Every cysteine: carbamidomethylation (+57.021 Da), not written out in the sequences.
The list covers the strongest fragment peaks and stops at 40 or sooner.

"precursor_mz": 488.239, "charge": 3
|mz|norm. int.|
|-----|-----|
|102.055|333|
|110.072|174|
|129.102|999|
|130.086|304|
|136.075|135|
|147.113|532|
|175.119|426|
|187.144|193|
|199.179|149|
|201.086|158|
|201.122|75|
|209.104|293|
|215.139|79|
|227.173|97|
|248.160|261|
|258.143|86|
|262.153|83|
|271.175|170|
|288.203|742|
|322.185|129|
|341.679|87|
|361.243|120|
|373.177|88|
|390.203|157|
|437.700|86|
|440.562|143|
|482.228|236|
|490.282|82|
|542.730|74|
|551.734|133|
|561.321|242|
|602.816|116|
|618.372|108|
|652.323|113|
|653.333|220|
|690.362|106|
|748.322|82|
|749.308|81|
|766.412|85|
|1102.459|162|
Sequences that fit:
  [+27.9949]-DKREESEAELTK (confidence 0.40)
  DKREES[+27.9949]EAELTK (confidence 0.35)
  something else (confidence 0.25)
These differ only in where the modification sits.
Measured neutral mass: 1461.695 Da
Fragment annotation (first sequence): 129.102 [y1-H2O] | 147.113 [y1] | 102.055 [Imm-E] | 130.086 [y1-NH3] | 248.160 [y2] | 561.321 [y5] | 482.228 [p-H2O+++] | 1102.459 [b9] | 440.562 [y11+++] | 551.734 [b9++] | 361.243 [y3] | 690.362 [y6] | 490.282 [y4] | 542.730 [b9-H2O++]

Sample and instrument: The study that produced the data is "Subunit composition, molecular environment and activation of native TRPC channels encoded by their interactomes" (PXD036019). The study covers Mus musculus and Rattus norvegicus. Conditions of this sample: material: brain plasma membrane-enriched fraction; genotype: TRPC1 knockout; treatment: affinity purification with anti-TRPC1 antibodies (1A+1B); extract: solubilised in ComplexioLyte CL-91. Digestion was done with trypsin.